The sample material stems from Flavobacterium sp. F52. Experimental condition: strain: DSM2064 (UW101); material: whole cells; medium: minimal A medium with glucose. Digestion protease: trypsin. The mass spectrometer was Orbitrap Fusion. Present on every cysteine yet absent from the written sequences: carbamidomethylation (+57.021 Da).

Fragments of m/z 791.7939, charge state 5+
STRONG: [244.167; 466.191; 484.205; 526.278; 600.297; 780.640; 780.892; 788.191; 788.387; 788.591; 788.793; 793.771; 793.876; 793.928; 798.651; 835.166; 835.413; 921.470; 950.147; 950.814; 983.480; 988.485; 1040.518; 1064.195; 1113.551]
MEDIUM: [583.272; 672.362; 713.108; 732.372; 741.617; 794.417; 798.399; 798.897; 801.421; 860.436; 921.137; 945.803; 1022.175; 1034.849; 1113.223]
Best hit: QTTSTVFAGVDSGFNHLIRPMLYGSSHHIENISNPK
Probability correct: 90%
Theoretical neutral mass: 3953.9483 Da
Error: -3.8 ppm
Measured neutral mass: 3953.933 Da
Assigned peaks: 244.167: y2, 526.278: y9^2, 600.297: b6-H2O, 672.362: y6, 788.191: prec-H2O^5, 788.387: prec-NH3^5, 788.591: prec-NH3^5 isotope, 788.793: prec-NH3^5 2nd isotope, 921.137: y24^3, 921.470: y24^3 isotope, 950.147: y25^3, 988.485: y26^3, 1040.518: y18^2, 1064.195: y29^3, 1113.223: y30^3, 1113.551: y30^3 isotope